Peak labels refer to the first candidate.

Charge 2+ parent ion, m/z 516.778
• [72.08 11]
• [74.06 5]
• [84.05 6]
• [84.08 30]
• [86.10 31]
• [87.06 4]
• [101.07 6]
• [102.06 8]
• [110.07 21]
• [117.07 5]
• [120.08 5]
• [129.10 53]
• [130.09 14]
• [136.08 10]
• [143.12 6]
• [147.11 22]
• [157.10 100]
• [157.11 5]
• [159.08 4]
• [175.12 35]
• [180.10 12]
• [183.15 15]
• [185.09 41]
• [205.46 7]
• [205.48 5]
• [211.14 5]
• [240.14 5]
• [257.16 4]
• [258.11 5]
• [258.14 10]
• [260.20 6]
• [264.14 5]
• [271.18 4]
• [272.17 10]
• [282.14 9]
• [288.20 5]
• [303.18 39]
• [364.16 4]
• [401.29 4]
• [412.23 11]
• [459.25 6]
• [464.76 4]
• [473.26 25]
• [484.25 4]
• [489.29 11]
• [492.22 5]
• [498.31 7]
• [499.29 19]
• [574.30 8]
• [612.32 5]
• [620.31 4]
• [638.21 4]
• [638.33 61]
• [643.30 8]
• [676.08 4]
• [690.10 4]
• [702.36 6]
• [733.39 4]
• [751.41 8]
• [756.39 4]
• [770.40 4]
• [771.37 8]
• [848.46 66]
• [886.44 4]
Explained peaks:
84.05,imm(E-18)
84.08,imm(K-17)
86.10,imm(L/I)
101.07,imm(Q)
102.06,imm(E)
110.07,imm(H)
129.10,y(1)-18
130.09,y(1)-17
147.11,y(1)
157.10,a(2)
183.15,internal-PL-28
185.09,b(2)
211.14,internal-PL
257.16,y(2)-18
258.14,y(2)-17
264.14,b(3)-18
282.14,b(3)
364.16,internal-PEH
412.23,y(3)
473.26,y(8)^2+
492.22,internal-PEHQ
574.30,internal-PLPEH
620.31,y(5)-18
638.33,y(5)
702.36,internal-PLPEHQ
733.39,y(6)-18
751.41,y(6)
848.46,y(7)
886.44,b(8)
Candidate: SPPLPEHQK
Confidence in the match: 99%
Close rivals: none in contention
Bond coverage: 6 of 8
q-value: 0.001
Protein: Chromosome alignment-maintaining phosphoprotein 1 (CHAMP1, Q96JM3)
Position in protein: 108-116
Taxon: Homo sapiens
Order taken from the database: P5-E6, H7-Q8

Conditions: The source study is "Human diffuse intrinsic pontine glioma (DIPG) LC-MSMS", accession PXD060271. Sample organism: Homo sapiens. Protease: trypsin. MS2 spectra: HCD, acquired on Q Exactive HF.